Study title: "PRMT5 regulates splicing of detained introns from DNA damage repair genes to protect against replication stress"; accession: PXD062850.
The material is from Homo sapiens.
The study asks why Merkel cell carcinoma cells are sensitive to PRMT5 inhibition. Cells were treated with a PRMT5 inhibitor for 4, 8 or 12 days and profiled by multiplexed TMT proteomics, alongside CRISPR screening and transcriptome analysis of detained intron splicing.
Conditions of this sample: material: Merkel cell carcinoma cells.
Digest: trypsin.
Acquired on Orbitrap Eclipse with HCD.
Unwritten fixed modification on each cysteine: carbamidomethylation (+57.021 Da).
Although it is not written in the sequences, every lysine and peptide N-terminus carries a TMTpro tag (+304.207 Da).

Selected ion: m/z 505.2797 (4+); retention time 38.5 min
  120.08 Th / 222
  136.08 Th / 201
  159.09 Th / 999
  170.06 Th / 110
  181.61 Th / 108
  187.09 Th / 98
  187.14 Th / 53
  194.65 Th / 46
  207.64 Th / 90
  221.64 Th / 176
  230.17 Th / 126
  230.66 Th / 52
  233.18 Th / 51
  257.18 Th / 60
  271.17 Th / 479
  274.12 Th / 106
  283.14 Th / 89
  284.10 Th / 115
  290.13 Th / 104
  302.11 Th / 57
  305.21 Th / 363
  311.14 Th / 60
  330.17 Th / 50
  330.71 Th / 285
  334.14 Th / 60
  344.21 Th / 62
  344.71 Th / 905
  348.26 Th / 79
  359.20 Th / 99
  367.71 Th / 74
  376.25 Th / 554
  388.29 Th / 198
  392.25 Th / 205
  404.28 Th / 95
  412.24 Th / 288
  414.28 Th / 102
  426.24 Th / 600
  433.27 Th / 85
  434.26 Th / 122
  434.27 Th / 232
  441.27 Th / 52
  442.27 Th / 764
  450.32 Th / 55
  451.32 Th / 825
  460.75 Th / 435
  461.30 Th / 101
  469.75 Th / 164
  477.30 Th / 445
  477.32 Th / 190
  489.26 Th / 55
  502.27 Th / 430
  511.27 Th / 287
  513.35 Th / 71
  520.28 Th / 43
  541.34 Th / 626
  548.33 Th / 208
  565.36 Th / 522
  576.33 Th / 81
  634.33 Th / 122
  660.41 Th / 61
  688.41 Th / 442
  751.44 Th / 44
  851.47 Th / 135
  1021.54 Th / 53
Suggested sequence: HVFYSTIDWNK 99%
PTMs: only the fixed ones; Molecular formula: C83[13C]14H142N18[15N]4O24; Precursor mass error: -1.1 ppm; Bonds covered: 9 of 10; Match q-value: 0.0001; Neutral mass: 2017.090 Da
Assignments:
451.32  y1
565.36  y2
751.44  y3
442.27  b1
221.64  b1^2
541.34  b2
271.17  b2^2
688.41  b3
344.71  b3^2
851.47  b4
426.24  b4^2
469.75  b5^2
520.28  b6^2
634.33  b8^2
548.33  y2-NH3
367.71  y3-NH3^2
460.75  b5-H2O^2
1021.54  b6-H2O
511.27  b6-H2O^2
414.28  a1
513.35  a2
660.41  a3
274.12  int(DW-CO)
283.14  int(FY-CO)
302.11  int(DW)
311.14  int(FY)
330.17  int(TID)
120.08  F immonium
136.08  Y immonium
159.09  W immonium
305.21  intact tag